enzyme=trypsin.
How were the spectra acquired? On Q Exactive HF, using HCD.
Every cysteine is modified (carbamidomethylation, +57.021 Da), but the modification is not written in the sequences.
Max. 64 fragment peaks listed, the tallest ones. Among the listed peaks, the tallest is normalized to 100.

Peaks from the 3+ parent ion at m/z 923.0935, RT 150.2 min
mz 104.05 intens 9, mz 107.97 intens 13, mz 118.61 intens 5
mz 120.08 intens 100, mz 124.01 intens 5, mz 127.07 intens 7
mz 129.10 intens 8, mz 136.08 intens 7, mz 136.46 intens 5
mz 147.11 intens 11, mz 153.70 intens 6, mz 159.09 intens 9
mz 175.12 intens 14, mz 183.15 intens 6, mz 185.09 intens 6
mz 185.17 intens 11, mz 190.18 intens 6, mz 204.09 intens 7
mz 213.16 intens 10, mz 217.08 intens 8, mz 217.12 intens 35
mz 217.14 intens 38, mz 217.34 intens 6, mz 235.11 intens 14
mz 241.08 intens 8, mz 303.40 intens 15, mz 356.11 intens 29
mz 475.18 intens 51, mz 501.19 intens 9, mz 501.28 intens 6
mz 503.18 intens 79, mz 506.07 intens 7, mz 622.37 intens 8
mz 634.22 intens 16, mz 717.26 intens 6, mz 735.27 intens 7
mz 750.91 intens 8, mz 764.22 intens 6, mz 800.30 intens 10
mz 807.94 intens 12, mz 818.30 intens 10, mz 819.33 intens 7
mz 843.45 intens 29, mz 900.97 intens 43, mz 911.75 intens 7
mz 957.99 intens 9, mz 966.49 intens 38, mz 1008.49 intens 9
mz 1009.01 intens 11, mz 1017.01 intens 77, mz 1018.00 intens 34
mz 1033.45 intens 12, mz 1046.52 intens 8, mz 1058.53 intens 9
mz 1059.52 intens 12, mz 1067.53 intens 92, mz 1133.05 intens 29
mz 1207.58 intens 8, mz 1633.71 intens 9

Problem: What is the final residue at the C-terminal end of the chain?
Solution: That is arginine (R).

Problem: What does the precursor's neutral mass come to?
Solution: 2766.259 Da, found by subtracting 1.00728 from the m/z and multiplying the difference by 3.

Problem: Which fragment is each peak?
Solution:
m/z 175.12: y1 +R
m/z 501.28: y9++
m/z 750.91: y13++
m/z 807.94: y14++ +N
m/z 843.45: y15++ +A
m/z 900.97: y16++ +D
m/z 966.49: y17++ +M
m/z 1017.01: y18++ +T
m/z 1067.53: y19++ +T
m/z 1133.05: y20++ +M
m/z 241.08: b2 +(pyro)-QE
m/z 356.11: b3 +D
m/z 503.18: b4 +F
m/z 634.22: b5 +M
m/z 735.27: b6 +T
m/z 1008.49: y18-NH3++
m/z 1058.53: y19-H2O++
m/z 717.26: b6-H2O
m/z 818.30: b7-H2O
m/z 475.18: a4
m/z 104.05: Imm-M
m/z 120.08: Imm-F

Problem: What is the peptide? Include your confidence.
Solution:
1. (pyro)-QEDFMTTMDANEEKINAVVETGRR, probability 99%

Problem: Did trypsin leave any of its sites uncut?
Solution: 2, C-terminal to K14 and R23.

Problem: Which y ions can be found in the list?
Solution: y1, y9, y13, y14, y15, y16, y17, y18, y19 and y20.